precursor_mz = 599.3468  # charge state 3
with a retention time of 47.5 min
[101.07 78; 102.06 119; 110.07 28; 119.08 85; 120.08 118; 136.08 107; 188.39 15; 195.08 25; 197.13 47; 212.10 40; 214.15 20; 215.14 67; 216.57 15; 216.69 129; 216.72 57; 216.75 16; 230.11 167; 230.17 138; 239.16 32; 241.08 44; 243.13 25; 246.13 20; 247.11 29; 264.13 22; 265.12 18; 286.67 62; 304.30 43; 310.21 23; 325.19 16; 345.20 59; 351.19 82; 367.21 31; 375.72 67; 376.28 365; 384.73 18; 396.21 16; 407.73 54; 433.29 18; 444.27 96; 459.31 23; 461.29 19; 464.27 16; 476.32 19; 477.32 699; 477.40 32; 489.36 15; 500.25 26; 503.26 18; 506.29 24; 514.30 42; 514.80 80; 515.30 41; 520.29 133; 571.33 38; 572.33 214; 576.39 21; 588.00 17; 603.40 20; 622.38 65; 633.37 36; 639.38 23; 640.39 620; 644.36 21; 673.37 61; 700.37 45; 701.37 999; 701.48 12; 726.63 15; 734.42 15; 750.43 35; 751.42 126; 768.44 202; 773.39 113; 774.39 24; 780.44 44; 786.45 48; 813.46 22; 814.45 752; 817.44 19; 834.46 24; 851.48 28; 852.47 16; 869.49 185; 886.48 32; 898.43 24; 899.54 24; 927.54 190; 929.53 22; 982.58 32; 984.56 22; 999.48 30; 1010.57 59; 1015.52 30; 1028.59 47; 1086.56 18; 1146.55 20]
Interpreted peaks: y1 +K[+229.1629] (376.28); y2 +T (477.32); y2(2+) (239.16); y3 +Y (640.39); y4 +Q (768.44); y4(2+) (384.73); y5 +T (869.49); y6 +L (982.58); b1 +[+229.1629]-D (345.20); b2 +V (444.27); b3 +Q (572.33); b4 +E (701.37); b5 +L (814.45); b6 +L (927.54); b7 +T (1028.59); y2-H2O (459.31); y3-H2O (622.38); y4-H2O (750.43); y4-NH3 (751.42); y4-H2O(2+) (375.72); y5-H2O (851.48); y5-NH3 (852.47); b7-H2O (1010.57); a4 (673.37); a6 (899.54); int LT-H2O (197.13); int TQ-H2O (212.10); int LT (215.14); int TQ (230.11); int EL (243.13); int YT-H2O (247.11); int YT (265.12); imm Q (101.07); imm E (102.06); imm Y (136.08); whole tag (230.17)
Match: [+229.1629]-DVQELLTQYTK[+229.1629]
Assignment confidence: 99%
Modifications: a TMT 6/10/11-plex tag on the N-terminus and a TMT 6/10/11-plex tag on K11; Molecular formula: C75[13C]8H136N16[15N]2O25; Theoretical neutral mass: 1795.0133 Da; Precursor error: +2.9 ppm; Cleavages seen: 10 of 10; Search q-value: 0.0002; Observed mass: 1795.019 Da; Residues whose order the peaks leave open: none

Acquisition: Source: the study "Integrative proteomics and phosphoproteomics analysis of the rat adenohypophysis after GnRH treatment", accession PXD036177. Species sampled: Rattus norvegicus. Sample details: material: adenohypophysis; multiplexed conditions: negative control and GnRH (gonadorelin) treated. Proteolytic enzyme: trypsin. MS instrument: Q Exactive HF | fragmentation: HCD.